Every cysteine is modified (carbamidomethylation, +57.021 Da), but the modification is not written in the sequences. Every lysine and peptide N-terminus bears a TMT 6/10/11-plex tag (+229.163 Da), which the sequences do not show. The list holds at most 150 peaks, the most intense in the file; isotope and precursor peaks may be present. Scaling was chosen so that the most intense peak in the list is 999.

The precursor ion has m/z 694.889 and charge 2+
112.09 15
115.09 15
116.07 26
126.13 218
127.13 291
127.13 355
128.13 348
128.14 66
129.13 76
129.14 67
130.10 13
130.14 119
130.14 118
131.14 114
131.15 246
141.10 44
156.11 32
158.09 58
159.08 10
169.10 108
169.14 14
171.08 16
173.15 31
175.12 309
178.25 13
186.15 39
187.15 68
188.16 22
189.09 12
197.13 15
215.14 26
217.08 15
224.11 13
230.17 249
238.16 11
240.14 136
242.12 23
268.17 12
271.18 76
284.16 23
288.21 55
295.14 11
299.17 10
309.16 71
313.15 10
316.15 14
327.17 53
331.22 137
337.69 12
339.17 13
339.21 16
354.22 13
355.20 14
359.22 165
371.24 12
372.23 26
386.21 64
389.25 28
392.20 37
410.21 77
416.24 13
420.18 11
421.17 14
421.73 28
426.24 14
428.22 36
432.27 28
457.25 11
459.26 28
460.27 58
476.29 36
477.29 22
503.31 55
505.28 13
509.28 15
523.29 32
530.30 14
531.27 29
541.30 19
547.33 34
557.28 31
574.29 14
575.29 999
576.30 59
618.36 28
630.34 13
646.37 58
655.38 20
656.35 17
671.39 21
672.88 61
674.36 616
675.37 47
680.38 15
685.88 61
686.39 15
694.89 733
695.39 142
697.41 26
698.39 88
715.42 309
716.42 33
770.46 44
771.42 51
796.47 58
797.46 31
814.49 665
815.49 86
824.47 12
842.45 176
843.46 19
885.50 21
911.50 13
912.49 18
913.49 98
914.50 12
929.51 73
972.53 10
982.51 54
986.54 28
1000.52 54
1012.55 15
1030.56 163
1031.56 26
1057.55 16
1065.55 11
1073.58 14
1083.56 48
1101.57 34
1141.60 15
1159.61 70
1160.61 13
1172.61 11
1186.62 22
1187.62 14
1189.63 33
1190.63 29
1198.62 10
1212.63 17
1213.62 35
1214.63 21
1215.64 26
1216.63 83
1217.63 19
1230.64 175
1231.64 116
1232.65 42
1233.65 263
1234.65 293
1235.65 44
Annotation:
y_1 175.12
y_2 288.21
y_3 389.25
y_4 476.29
y_5 547.33
y_6 618.36
y_7 715.42
y_8 814.49
y_9 929.51
y_10 1030.56
b_1 359.22
b_2 460.27
b_3 575.29
b_4 674.36
b_5 771.42
b_6 842.45
b_7 913.49
b_8 1000.52
b_9 1101.57
y_1-17 158.09
y_2-17 271.18
y_3-18 371.24
y_3-17 372.23
y_4-17 459.26
y_5-17 530.30
y_7-18 697.41
y_7-17 698.39
y_8-18 796.47
y_8-17 797.46
y_9-18 911.50
y_9-17 912.49
y_10-18 1012.55
b_3-18 557.28
b_4-18 656.35
b_8-18 982.51
b_9-18 1083.56
a_1 331.22
a_2 432.27
a_4 646.37
a_7 885.50
a_8 972.53
a_9 1073.58
precursor-18^2+ 685.88
precursor^2+ 694.89
int PA-28 141.10
int AS 159.08
int PA 169.10
int VP-28 169.14
int ST-18 171.08
int TI-28 187.15
int ST 189.09
int VP 197.13
int TI 215.14
int TD 217.08
int PAA 240.14
int VPA 268.17
int TDV 316.15
int PAAS 327.17
int VPAA 339.21
int PAAST 428.22
int PAASTI 541.30
imm(R-17) 112.09
intact tag 230.17
tag reporter 126.13
tag reporter 127.13
tag reporter 127.13
tag reporter 128.13
tag reporter 128.14
tag reporter 129.13
tag reporter 129.14
tag reporter 130.14
tag reporter 130.14
tag reporter 131.14
tag reporter 131.15
y_4 iso1 477.29
b_3 iso1 576.30
b_4 iso1 675.37
precursor-18^2+ iso1 686.39
precursor^2+ iso1 695.39
y_7 iso1 716.42
y_8 iso1 815.49
b_6 iso1 843.46
b_7 iso1 914.50
y_10 iso1 1031.56
Ranking:
1. ETDVPAASTIR - firm, 99%
Modified residues: only the fixed ones
Molecular formula: C56[13C]4H102N15[15N]O21
Calculated monoisotopic mass: 1387.7510 Da
Cleavages seen: 10 of 10
Stretches of unproven order: none

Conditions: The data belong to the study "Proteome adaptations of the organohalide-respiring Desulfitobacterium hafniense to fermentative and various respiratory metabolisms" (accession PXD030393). Derived from Desulfitobacterium hafniense DCB-2. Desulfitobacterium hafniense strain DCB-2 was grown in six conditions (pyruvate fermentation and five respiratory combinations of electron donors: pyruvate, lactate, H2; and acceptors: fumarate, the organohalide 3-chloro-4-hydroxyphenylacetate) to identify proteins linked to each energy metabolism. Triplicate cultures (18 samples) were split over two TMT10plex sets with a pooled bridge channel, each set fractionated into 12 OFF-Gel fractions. Experimental condition: strain: DCB-2; material: cells; extract: OFF-Gel peptide fraction; fraction: 01. Enzyme used for proteolysis: trypsin. The instrument was Orbitrap Fusion Lumos, and the fragmentation method was HCD.